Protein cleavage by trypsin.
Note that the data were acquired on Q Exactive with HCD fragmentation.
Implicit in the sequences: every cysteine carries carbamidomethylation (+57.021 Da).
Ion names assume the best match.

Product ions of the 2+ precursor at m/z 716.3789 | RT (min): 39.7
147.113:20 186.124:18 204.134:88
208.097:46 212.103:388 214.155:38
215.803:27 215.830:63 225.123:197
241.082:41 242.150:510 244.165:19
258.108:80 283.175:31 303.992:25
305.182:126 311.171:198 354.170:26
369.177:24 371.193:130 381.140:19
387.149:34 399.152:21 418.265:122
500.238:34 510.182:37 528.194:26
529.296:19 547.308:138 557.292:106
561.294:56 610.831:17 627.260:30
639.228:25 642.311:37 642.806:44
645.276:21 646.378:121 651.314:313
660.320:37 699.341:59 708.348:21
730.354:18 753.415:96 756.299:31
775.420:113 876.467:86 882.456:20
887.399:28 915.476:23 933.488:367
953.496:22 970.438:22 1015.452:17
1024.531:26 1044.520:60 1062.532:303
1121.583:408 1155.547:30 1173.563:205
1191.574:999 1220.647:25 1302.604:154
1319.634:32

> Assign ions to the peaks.
147.113 y1, 244.165 y2, 557.292 y5, 753.415 y7, 882.456 y8, 953.496 y9, 1024.531 y10, 1121.583 y11, 561.294 y11^2+, 1220.647 y12, 610.831 y12^2+, 212.103 b2, 311.171 b3, 283.175 a3, 369.177 int(PAAE)

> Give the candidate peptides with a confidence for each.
{"PNVPAAEPVPESPK": "almost certain, 99%"}

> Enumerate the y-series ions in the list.
y1, y2, y5, y7, y8, y9, y10, y11 and y12.

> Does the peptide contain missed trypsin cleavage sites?
None present.